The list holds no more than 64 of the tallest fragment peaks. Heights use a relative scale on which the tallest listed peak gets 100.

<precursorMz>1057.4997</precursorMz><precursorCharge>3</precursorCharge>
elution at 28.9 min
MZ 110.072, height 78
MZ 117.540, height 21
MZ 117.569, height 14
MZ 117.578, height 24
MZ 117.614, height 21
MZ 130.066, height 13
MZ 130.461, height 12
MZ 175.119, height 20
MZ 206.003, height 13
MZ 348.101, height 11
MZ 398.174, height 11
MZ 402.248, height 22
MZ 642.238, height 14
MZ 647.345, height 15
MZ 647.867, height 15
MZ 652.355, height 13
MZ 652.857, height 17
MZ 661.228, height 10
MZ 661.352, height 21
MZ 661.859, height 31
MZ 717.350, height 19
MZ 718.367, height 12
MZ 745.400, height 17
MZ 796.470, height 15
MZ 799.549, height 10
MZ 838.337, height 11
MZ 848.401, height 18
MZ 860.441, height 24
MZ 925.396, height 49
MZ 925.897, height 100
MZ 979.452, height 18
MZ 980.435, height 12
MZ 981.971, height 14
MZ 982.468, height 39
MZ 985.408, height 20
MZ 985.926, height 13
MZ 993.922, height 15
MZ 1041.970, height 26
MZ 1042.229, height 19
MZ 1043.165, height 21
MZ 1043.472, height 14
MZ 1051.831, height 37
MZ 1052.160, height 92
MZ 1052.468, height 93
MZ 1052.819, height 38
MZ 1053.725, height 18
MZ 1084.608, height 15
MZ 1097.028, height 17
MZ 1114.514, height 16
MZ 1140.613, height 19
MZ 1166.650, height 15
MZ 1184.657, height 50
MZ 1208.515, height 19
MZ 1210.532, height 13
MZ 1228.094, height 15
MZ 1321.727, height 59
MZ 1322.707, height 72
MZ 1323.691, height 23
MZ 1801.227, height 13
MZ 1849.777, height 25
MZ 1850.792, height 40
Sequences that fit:
#1 ANIRELVTWTHPANDEDTQMMAEDNLR (0.90)
Mods: none
Molecular formula: C132H208N40O47S2
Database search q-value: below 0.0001
Species: Acididesulfobacillus acetoxydans
Residues the ladder does not order: A1-V7, T8-T10, P12-A13, N14-D17, T18-Q19, A22-D24, N25-L26
Assignments:
ion	m/z
Imm-H	110.072
y1+	175.119
y3+	402.248
int PANDED	642.238
b11-H2O++	652.355
b11-H2O++ M+1	652.857
b11++	661.352
b11++ M+1	661.859
y6+	717.350
b13++	745.400
b7+	796.470
y7+	848.401
y16++	925.396
y16++ M+1	925.897
y8+	979.452
b17++	981.971
y17-NH3++	985.408
y17++	993.922
p-NH3+++	1051.831
p-NH3+++ M+1	1052.160
b10-H2O+	1166.650
b10+	1184.657
b11+	1321.727
y16+	1849.777
y16+ M+1	1850.792

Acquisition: The sample was sourced from Acididesulfobacillus acetoxydans. Sample details: strain: DSM 29876; material: cells; medium: anoxic basal medium with glycerol and yeast extract; time: mid-exponential phase; treatment: sulfate as electron acceptor (20 mM sulfate). Enzyme: trypsin. Note that the data were acquired on Orbitrap Exploris 480 with HCD fragmentation.